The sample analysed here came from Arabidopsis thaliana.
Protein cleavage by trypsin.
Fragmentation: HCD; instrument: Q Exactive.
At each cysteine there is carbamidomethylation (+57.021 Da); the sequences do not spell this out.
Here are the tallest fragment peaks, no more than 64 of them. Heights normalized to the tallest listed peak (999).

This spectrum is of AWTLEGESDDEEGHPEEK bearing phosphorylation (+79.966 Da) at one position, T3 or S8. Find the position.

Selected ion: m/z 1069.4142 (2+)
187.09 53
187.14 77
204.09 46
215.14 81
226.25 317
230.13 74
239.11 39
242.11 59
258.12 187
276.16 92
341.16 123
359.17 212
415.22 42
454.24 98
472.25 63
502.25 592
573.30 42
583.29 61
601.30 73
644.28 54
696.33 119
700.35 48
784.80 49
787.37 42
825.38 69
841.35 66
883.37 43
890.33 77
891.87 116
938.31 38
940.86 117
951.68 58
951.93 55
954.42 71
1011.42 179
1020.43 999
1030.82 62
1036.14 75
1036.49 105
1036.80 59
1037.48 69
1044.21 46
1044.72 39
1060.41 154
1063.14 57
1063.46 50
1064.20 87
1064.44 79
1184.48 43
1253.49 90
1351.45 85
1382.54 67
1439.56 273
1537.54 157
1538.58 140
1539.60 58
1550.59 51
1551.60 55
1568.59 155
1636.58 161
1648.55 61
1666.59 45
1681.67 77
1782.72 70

The assignment to S8 agrees with b(3) at 359.17, y(11) at 1351.45 and y(13) at 1537.54, while the assignment to T3 does not. The modification is located at S8, i.e. AWTLEGES[Phospho]DDEEGHPEEK.

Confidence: almost certain
Matched peaks:
1020.43 → precursor-98^2
502.25 → y(4)
1439.56 → y(13)-98
359.17 → b(3)
258.12 → b(2)
1636.58 → b(14)
1537.54 → y(13)
1568.59 → y(14)-98
1060.41 → precursor-18^2
1538.58 → b(14)-98
341.16 → b(3)-18
696.33 → y(6)
940.86 → y(16)^2
891.87 → y(16)-98^2
454.24 → b(4)-18
276.16 → y(2)
1253.49 → y(11)-98
1351.45 → y(11)
215.14 → TL internal
890.33 → y(15)^2
187.14 → TL-28 internal
1681.67 → y(15)-98
230.13 → a(2)
601.30 → b(5)
954.42 → y(8)
1782.72 → y(16)-98
825.38 → y(7)
1382.54 → y(12)-98
841.35 → y(15)-98^2
472.25 → b(4)
583.29 → b(5)-18
1648.55 → y(14)-18
784.80 → y(14)-98^2
1666.59 → y(14)
1184.48 → y(10)
787.37 → b(7)
573.30 → a(5)